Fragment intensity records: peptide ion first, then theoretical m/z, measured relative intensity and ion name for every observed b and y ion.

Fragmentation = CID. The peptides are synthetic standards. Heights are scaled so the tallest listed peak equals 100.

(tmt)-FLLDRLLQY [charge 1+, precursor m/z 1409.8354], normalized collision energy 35
490.323=9 <b2>
603.407=10 <b3>
692.409=100 <y5>
718.434=38 <b4>
807.436=3 <y6>
874.535=16 <b5>
920.520=4 <y7>
987.619=5 <b6>
1033.604=6 <y8>
1100.703=18 <b7>
1228.761=78 <b8>

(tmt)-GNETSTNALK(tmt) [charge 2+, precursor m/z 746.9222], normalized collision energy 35
287.192=9 <b1>
376.276=100 <y1>
401.235=19 <b2>
431.763=3 <y6++>
489.360=44 <y2>
530.277=75 <b3>
546.809=6 <y8++>
560.397=41 <y3>
603.830=12 <y9++>
631.325=41 <b4>
674.440=41 <y4>
718.357=34 <b5>
775.488=31 <y5>
819.405=19 <b6>
862.520=53 <y6>
933.448=50 <b7>
963.567=78 <y7>
1004.485=72 <b8>
1092.610=19 <y8>
1117.569=81 <b9>
1206.653=12 <y9>

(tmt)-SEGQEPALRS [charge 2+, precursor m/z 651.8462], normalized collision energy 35
262.151=1 <y2>
317.202=6 <b1>
375.235=2 <y3>
400.717=1 <y7++>
429.227=3 <y8++>
446.272=20 <y4>
493.749=1 <y9++>
503.266=5 <b3>
543.325=85 <y5>
599.325=39 <b9++>
631.325=22 <b4>
672.367=3 <y6>
760.367=100 <b5>
800.426=2 <y7>
857.420=33 <b6>
928.457=19 <b7>
986.490=9 <y9>
1041.541=10 <b8>

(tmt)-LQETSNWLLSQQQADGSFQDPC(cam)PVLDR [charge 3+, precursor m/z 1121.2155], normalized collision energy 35
343.254=2 <b1>
403.230=7 <y3>
471.313=2 <b2>
502.298=1 <y4>
599.351=11 <y5>
600.355=4 <b3>
667.314=2 <y11++>
701.403=8 <b4>
753.338=2 <y13++>
759.382=3 <y6>
788.435=26 <b5>
852.886=2 <y15++>
856.435=49 <y7>
902.478=10 <b6>
916.915=14 <y16++>
971.461=52 <y8>
980.945=4 <y17++>
1024.461=22 <y18++>
1081.003=17 <y19++>
1088.557=100 <b7>
1099.520=51 <y9>
1137.545=3 <y20++>
1201.641=24 <b8>
1230.584=6 <y21++>
1246.589=20 <y10>
1287.606=5 <y22++>
1314.725=58 <b9>
1331.122=3 <y23++>
1333.620=5 <y11>
1390.642=11 <y12>
1401.758=10 <b10>
1446.167=5 <y25++>
1505.669=11 <y13>
1510.196=2 <y26++>
1529.816=11 <b11>
1576.706=6 <y14>
1657.875=9 <b12>
1704.765=1 <y15>
1785.933=6 <b13>
1832.823=2 <y16>
1856.970=4 <b14>
1971.997=2 <b15>

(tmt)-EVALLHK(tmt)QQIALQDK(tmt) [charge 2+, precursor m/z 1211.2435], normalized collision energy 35
359.213=9 <b1>
376.276=49 <y1>
458.281=16 <b2>
491.303=15 <y2>
529.318=40 <b3>
586.845=1 <y8++>
619.361=18 <y3>
642.402=54 <b4>
689.435=3 <b8++>
732.445=24 <y4>
753.464=7 <b9++>
755.486=56 <b5>
765.474=9 <y9++>
803.482=42 <y5>
810.006=12 <b10++>
834.004=22 <y10++>
845.524=13 <b11++>
890.546=13 <y11++>
892.545=24 <b6>
902.066=10 <b12++>
916.567=22 <y6>
947.088=11 <y12++>
966.096=16 <b13++>
982.607=23 <y13++>
1023.609=100 <b14++>
1032.141=58 <y14++>
1044.625=17 <y7>
1172.684=34 <y8>
1249.803=32 <b7>
1377.862=25 <b8>
1505.920=27 <b9>
1529.942=45 <y9>
1619.005=40 <b10>
1667.000=57 <y10>
1690.042=29 <b11>
1780.084=20 <y11>
1803.126=24 <b12>
1893.169=4 <y12>
1931.184=10 <b13>
1964.206=8 <y13>

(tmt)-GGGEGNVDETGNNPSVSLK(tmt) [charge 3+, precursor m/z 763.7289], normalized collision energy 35
287.192=1 <b1>
344.213=3 <b2>
376.276=47 <y1>
401.235=4 <b3>
430.276=38 <y6++>
487.298=8 <y7++>
489.360=27 <y2>
530.277=6 <b4>
544.319=9 <y8++>
572.830=8 <y9++>
576.392=100 <y3>
587.299=6 <b5>
623.354=12 <y10++>
675.460=28 <y4>
687.875=5 <y11++>
701.342=13 <b6>
745.388=38 <y12++>
794.923=5 <y13++>
800.410=27 <b7>
851.944=4 <y14++>
859.545=60 <y6>
880.455=5 <y15++>
915.437=12 <b8>
944.976=4 <y16++>
973.588=14 <y7>
1001.998=5 <y18++>
1044.479=17 <b9>
1087.631=4 <y8>
1144.652=4 <y9>
1145.527=12 <b10>
1202.549=5 <b11>
1316.592=5 <b12>
1430.635=19 <b13>

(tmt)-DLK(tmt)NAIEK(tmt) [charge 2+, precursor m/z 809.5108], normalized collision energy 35
345.197=4 <b1>
376.276=11 <y1>
458.281=2 <b2>
500.813=1 <b5++>
505.318=7 <y2>
557.355=4 <b6++>
580.874=3 <y6++>
618.402=5 <y3>
621.877=6 <b7++>
637.416=100 <y7++>
689.440=5 <y4>
803.482=4 <y5>
815.539=2 <b3>
929.582=5 <b4>
1000.619=6 <b5>
1113.703=8 <b6>
1160.740=3 <y6>
1242.746=14 <b7>
1273.824=5 <y7>

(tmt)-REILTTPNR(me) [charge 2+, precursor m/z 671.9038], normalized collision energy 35
189.135=3 <y1>
301.666=2 <y5++>
303.178=1 <y2>
358.208=3 <y6++>
371.245=3 <b4++>
386.271=26 <b1>
400.230=10 <y3>
414.751=1 <y7++>
421.768=2 <b5++>
472.292=4 <b6++>
501.278=9 <y4>
515.314=100 <b2>
520.819=2 <b7++>
577.840=25 <b8++>
602.326=14 <y5>
628.398=17 <b3>
715.410=9 <y6>
741.482=8 <b4>
828.494=24 <y7>
842.530=5 <b5>
943.577=18 <b6>
957.536=38 <y8>
1040.630=1 <b7>
1154.673=36 <b8>

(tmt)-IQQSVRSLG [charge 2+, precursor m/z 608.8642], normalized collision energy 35
343.254=33 <b1>
432.257=8 <y4>
471.313=100 <b2>
514.806=44 <b7++>
531.325=8 <y5>
571.348=46 <b8++>
599.371=41 <b3>
618.357=13 <y6>
686.403=33 <b4>
746.416=26 <y7>
785.472=38 <b5>
874.474=72 <y8>

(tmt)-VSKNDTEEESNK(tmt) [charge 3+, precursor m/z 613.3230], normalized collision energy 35
272.686=1 <b3++>
289.179=2 <y3++>
329.239=3 <b1>
353.700=2 <y4++>
376.276=36 <y1>
387.221=5 <b5++>
416.271=1 <b2>
418.222=4 <y5++>
437.745=6 <b6++>
482.743=3 <y6++>
490.319=59 <y2>
502.267=13 <b7++>
533.267=7 <y7++>
544.366=12 <b3>
566.788=21 <b8++>
577.351=100 <y3>
590.780=8 <y8++>
631.309=37 <b9++>
647.802=3 <y9++>
658.409=8 <b4>
674.825=28 <b10++>
706.393=45 <y4>
731.847=21 <b11++>
755.365=3 <y11++>
773.435=15 <b5>
835.436=28 <y5>
874.483=10 <b6>
964.478=6 <y6>
1003.526=11 <b7>
1065.526=2 <y7>
1132.568=3 <b8>

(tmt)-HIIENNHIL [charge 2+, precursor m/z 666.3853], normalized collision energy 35
367.229=2 <b1>
382.245=1 <y3>
475.766=3 <b6++>
480.313=2 <b2>
544.296=100 <b7++>
593.397=5 <b3>
600.838=46 <b8++>
610.331=4 <y5>
722.440=4 <b4>
739.373=2 <y6>
836.483=2 <b5>
852.457=1 <y7>
950.526=12 <b6>
1087.585=3 <b7>

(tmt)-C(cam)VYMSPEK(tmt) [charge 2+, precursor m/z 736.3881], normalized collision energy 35
376.276=56 <y1>
390.201=56 <b1>
489.269=40 <b2>
505.318=5 <y2>
602.371=100 <y3>
652.333=59 <b3>
689.403=67 <y4>
783.373=60 <b4>
820.444=45 <y5>
870.405=61 <b5>
967.458=1 <b6>
983.507=76 <y6>
1082.575=39 <y7>
1096.500=25 <b7>

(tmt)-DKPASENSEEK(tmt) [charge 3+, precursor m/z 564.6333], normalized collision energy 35
253.163=3 <y2++>
317.684=6 <y3++>
321.195=3 <b4++>
345.197=12 <b1>
361.200=9 <y4++>
364.711=6 <b5++>
376.276=82 <y1>
418.222=18 <y5++>
429.232=9 <b6++>
473.292=71 <b2>
482.743=9 <y6++>
486.253=35 <b7++>
505.318=94 <y2>
526.259=18 <y7++>
529.769=100 <b8++>
594.291=56 <b9++>
610.304=76 <y9++>
634.361=44 <y3>
641.382=21 <b4>
658.812=59 <b10++>
721.393=26 <y4>
728.414=12 <b5>
835.436=9 <y5>
857.457=24 <b6>
971.500=12 <b7>

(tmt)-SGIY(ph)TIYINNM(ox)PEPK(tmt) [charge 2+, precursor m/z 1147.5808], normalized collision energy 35
374.224=2 <b2>
376.276=15 <y1>
473.328=41 <y2>
487.308=6 <b3>
537.776=1 <y7++>
602.371=4 <y3>
675.850=2 <y9++>
699.424=33 <y4>
730.337=5 <b4>
732.392=4 <y10++>
782.916=6 <y11++>
831.385=7 <b5>
846.459=9 <y5>
904.431=5 <y12++>
944.469=28 <b6>
960.502=9 <y6>
960.973=7 <y13++>
989.483=8 <y14++>
1074.545=31 <y7>
1107.532=100 <b7>
1187.629=13 <y8>
1220.617=30 <b8>
1334.660=11 <b9>
1350.693=20 <y9>
1448.702=9 <b10>
1463.777=4 <y10>
1564.824=4 <y11>
1595.738=18 <b11>
1692.791=1 <b12>
1807.854=2 <y12>
1821.833=14 <b13>
1918.886=2 <b14>
1920.938=2 <y13>
1977.959=2 <y14>